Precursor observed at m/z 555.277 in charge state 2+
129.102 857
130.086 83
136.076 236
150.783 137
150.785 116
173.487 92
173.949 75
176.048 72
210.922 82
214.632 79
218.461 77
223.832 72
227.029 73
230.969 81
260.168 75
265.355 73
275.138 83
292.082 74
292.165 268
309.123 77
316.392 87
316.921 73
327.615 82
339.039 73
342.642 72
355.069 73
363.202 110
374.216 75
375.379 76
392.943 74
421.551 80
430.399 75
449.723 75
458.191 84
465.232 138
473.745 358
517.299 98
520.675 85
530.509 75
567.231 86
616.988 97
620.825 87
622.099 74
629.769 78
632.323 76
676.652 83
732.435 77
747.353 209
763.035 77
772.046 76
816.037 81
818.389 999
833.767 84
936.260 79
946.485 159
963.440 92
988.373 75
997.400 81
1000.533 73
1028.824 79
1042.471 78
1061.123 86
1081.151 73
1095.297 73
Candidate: YKADDEQLK (very high, 99%)
Modified residues: none
Molecular formula: C48H76N12O18
Explained intensity: 48%
Cleavages seen: 6 of 8
Stretches of unproven order: E6-L8
Interpreted peaks: 129.102 -> y1-H2O+; 130.086 -> y1-NH3+; 136.076 -> immonium Y; 275.138 -> b2-NH3+; 292.165 -> b2+; 363.202 -> b3+; 465.232 -> y8-NH3++; 473.745 -> y8++; 517.299 -> y4+; 632.323 -> y5+; 747.353 -> y6+; 818.389 -> y7+; 946.485 -> y8+; 963.440 -> b8+

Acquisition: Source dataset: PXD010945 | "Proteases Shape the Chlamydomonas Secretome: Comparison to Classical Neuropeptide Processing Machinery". Organism(s): Chlamydomonas reinhardtii. The protease here was trypsin. Which instrument? Orbitrap Fusion.